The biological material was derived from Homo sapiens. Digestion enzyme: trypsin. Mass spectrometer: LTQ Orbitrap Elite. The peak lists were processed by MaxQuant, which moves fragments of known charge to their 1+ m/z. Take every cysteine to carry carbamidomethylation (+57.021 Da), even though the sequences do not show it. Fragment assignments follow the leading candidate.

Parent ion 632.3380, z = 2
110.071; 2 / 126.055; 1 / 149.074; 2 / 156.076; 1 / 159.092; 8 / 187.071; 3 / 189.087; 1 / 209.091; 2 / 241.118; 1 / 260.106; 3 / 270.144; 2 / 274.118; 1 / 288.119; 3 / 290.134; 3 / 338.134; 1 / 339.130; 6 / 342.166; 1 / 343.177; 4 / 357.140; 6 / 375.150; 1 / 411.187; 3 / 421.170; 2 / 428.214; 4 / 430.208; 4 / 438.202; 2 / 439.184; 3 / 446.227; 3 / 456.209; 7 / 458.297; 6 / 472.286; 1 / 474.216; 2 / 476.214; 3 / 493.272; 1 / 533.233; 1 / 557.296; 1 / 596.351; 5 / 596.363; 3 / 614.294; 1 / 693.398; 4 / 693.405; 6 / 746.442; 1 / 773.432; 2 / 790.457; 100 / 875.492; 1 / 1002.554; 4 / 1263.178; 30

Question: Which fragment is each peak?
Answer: 596.35 [y6], 693.41 [y7], 790.46 [y8], 187.07 [b2], 288.12 [b3], 375.15 [b4], 474.22 [b5], 773.43 [y8-NH3], 357.14 [b4-H2O], 456.21 [b5-H2O], 446.23 [a5], 189.09 [TS internal]

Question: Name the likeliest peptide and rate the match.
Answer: GETSVPPPPAVGR (very strong, 99%)

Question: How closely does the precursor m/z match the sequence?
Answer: Calculation gives m/z 632.3382, hence an error of -0.4 ppm.

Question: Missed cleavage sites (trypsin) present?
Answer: No site was missed.

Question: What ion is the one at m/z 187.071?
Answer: m/z: 187.071 | Ion: b2 | Description: the first 2 residues (GE), charge 1+